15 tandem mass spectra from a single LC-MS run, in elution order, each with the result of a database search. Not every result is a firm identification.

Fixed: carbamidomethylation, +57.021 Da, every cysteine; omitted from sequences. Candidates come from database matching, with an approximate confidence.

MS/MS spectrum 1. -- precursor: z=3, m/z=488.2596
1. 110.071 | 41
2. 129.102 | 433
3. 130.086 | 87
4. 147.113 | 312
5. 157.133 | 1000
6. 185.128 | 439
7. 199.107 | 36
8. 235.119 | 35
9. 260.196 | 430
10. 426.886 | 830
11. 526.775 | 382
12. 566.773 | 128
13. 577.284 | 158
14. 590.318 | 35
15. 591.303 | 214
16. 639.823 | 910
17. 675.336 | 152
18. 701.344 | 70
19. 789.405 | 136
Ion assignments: 147.113: y1 +K, 526.775: y9 2+, 591.303: y10 2+ +E, 639.823: y11 2+ +P, 426.886: y11 3+, 675.336: y12 2+ +A, 185.128: b2 +IA, 129.102: y1-H2O, 130.086: y1-NH3, 157.133: a2, 110.071: imm H
Candidates:
#1 IAPEHTERGPLDK [0.90]

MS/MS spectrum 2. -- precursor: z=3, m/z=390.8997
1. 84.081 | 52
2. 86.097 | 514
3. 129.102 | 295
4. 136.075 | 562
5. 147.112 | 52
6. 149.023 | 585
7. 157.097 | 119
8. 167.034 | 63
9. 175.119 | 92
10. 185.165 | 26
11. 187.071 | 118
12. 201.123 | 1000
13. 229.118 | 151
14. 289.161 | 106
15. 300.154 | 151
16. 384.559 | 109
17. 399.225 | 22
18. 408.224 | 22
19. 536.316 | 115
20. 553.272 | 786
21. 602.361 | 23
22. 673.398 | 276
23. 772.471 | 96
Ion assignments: 147.112: y1 +K, 602.361: y6, 673.398: y7 +A, 772.471: y8 +V, 536.316: y11 2+ +GEL, 157.097: b2 +VG, 399.225: b4 +EL, 129.102: a2, 300.154: int GEL, 84.081: imm K-NH3, 86.097: imm L/I
Candidates:
#1 VGELVANAAAKK [0.95]

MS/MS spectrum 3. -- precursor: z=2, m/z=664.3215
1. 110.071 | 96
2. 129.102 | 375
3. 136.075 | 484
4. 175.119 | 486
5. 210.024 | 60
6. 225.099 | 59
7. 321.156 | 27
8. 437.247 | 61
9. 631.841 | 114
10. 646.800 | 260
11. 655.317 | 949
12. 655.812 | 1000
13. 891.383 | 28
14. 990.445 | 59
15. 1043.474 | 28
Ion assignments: 175.119: y1 +R, 437.247: y3 +VY, 1043.474: y8, 891.383: b7, 990.445: b8 +V, 321.156: y2-NH3, 655.317: prec-H2O 2+, 655.812: prec-NH3 2+, 136.075: imm Y
Candidates:
#1 QRDYQAEVYR [0.60]

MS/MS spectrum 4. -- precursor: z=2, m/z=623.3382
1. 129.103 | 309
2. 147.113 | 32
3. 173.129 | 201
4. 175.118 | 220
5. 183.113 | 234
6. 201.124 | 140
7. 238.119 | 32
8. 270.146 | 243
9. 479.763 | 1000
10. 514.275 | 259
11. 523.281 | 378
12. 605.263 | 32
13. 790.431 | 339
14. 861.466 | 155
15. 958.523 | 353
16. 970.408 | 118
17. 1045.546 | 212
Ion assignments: 147.113: y1 +K, 790.431: y8, 861.466: y9 +A, 958.523: y10 +P, 479.763: y10 2+, 1045.546: y11 +S, 523.281: y11 2+, 201.124: b2 +VT, 129.103: y1-H2O, 514.275: y11-H2O 2+, 183.113: b2-H2O, 270.146: b3-H2O, 173.129: a2
Candidates:
#1 VTSPAGTTEAAIK [0.90]

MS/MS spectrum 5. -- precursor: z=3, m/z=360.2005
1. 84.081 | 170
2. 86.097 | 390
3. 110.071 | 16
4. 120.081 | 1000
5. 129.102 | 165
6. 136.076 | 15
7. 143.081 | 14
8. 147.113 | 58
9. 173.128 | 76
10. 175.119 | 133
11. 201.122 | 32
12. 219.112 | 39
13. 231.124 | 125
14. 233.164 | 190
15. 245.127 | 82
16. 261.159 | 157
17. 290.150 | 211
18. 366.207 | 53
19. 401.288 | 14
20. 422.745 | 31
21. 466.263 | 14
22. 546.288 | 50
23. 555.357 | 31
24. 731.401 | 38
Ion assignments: 175.119: y1 +R, 546.288: y4 +ELE, 731.401: y6 +GK, 366.207: y6 2+, 422.745: y7 2+ +L, 466.263: y8 2+ +S, 173.128: int SL-CO, 201.122: int SL, 84.081: imm K-NH3, 86.097: imm L/I, 120.081: imm F
Candidates:
#1 FSLGKELER [0.90]

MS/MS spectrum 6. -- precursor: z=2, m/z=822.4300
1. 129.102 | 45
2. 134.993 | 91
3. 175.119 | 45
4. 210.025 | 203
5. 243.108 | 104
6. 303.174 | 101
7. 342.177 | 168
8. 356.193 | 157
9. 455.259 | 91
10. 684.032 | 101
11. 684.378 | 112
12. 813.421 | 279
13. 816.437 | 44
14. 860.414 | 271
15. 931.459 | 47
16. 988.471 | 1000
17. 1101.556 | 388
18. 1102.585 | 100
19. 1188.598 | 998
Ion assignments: nothing assigned
Candidates: unknown

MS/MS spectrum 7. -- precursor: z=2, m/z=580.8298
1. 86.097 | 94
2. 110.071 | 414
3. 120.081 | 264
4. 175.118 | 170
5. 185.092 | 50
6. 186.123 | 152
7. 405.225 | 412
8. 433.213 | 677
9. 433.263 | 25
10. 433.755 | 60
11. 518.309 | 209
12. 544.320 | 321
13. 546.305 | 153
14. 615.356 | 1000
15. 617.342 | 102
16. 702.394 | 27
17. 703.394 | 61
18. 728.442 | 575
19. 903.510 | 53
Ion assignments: 175.118: y1 +R, 544.320: y5, 615.356: y6 +A, 728.442: y7 +I, 433.213: b4, 546.305: b5 +I, 617.342: b6 +A, 405.225: a4, 518.309: a5, 86.097: imm L/I, 110.071: imm H
Candidates:
#1 [Gln->pyro-Glu]-QLAHIAGQLAR [0.85]

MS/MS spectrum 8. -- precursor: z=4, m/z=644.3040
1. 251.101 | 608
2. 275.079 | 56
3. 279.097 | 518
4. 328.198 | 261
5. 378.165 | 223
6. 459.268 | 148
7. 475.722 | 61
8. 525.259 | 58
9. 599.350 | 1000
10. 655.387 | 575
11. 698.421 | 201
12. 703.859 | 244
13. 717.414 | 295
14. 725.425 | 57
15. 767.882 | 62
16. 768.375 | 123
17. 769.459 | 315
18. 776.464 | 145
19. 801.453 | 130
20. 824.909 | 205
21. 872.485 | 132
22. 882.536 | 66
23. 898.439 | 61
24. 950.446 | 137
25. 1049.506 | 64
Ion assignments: 950.446: y7, 475.722: y7 2+, 1049.506: y8 +V, 525.259: y8 2+, 824.909: y14 2+, 898.439: y15 2+ +F
Candidates:
#1 VSTRDGYFVSGPMQVEVWEMTR [0.45]

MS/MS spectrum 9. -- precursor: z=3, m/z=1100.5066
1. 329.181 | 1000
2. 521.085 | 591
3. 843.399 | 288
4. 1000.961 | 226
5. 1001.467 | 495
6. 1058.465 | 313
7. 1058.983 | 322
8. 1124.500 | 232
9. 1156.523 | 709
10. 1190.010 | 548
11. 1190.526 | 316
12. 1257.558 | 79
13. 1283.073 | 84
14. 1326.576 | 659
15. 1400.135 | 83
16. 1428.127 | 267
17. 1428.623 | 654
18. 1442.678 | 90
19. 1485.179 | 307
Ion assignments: nothing assigned
Candidates: not identified

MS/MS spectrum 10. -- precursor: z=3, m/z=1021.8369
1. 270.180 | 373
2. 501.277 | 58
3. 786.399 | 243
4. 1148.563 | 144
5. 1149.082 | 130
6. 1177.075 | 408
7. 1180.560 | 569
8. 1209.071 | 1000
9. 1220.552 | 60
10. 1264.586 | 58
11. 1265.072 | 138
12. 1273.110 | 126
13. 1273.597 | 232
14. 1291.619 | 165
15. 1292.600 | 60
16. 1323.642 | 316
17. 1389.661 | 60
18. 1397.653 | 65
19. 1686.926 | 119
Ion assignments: nothing assigned
Candidates: not identified

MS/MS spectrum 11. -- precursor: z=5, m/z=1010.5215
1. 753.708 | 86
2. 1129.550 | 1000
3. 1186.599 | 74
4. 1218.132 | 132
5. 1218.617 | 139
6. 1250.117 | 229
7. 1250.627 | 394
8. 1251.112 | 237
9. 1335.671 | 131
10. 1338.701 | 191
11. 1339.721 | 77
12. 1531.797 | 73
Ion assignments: nothing assigned
Candidates: no peptide assigned

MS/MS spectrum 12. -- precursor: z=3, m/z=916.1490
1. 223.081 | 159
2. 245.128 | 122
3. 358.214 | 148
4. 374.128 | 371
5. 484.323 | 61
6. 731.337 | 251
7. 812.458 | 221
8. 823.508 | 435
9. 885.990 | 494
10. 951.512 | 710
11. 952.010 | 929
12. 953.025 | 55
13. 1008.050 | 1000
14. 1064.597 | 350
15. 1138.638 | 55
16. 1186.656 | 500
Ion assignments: 484.323: y4, 823.508: y7 +PLE, 812.458: y16 2+, 885.990: y17 2+ +F, 951.512: y18 2+ +M, 1008.050: y19 2+ +L, 1064.597: y20 2+ +L, 1186.656: y22 2+ +PF, 374.128: b4, 731.337: b7 +PFL, 245.128: int PF, 358.214: int PFL, 952.010: y18 2+ 13C
Candidates:
#1 SGNDPFLLMFTSGTTGPAKPLEVPLR at M+1 [0.90]

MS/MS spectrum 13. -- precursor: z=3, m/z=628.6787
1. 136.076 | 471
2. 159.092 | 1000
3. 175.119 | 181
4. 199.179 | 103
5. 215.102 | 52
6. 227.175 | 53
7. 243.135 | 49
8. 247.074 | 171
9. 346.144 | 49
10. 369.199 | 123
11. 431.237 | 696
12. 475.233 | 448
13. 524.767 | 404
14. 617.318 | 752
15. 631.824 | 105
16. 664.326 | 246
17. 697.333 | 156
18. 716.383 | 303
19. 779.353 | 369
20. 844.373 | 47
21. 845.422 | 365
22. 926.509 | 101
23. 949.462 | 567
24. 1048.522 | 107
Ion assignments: 175.119: y1 +R, 431.237: y4 +GAQ, 617.318: y5 +W, 716.383: y6 +V, 845.422: y7 +E, 227.175: b2 +LL, 926.509: b9, 199.179: a2, 243.135: int LE, 159.092: imm W
Candidates:
#1 LLLEVTDAAIEVWGAQR [0.90]

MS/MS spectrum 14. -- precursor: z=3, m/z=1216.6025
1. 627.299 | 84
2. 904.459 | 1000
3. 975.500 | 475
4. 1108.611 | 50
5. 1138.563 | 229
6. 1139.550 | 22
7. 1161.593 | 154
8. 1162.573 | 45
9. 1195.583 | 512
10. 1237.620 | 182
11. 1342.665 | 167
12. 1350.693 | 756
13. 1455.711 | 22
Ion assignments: 904.459: y9, 975.500: y10 +A, 1138.563: y11 +Y, 1195.583: y12 +G, 1342.665: y13 +F, 1455.711: y14 +L, 1237.620: b12, 1350.693: b13 +L, 627.299: int PESLAE
Candidates:
#1 HAAPFLALNCAALPESLAESELFGYAPGAFTGAQR [0.60]

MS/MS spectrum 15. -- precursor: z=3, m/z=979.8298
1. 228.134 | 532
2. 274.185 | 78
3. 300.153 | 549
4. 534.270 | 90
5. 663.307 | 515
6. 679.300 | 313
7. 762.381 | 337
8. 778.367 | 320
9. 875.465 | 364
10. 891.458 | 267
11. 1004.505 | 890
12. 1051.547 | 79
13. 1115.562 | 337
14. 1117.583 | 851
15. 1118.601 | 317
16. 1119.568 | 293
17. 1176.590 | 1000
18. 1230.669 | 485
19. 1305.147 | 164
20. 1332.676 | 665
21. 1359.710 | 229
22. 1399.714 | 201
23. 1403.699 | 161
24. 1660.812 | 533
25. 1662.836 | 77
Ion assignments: 679.300: y6, 778.367: y7 +V, 891.458: y8 +I, 1119.568: y10 +DL, 1176.590: y11 +G, 1332.676: y13 +GV, 1403.699: y14 +A, 1662.836: b17, 228.134: int AGV
Candidates:
#1 FAVSQGANPMTFLGLAGVGDLIVTCSSPK [0.90]

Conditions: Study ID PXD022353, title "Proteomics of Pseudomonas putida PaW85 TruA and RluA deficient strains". Material from Pseudomonas putida KT2440 was analysed. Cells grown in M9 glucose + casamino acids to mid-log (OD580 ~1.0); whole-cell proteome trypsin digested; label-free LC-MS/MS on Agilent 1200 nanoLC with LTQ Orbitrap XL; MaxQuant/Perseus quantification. The sample: strain: PaW85 (KT2440 isogenic); material: whole cells; genotype: wild type; medium: M9 glucose + casamino acids; time: mid-log phase. Cleaved with trypsin. The mass spectrometer used for acquisition was LTQ Orbitrap XL.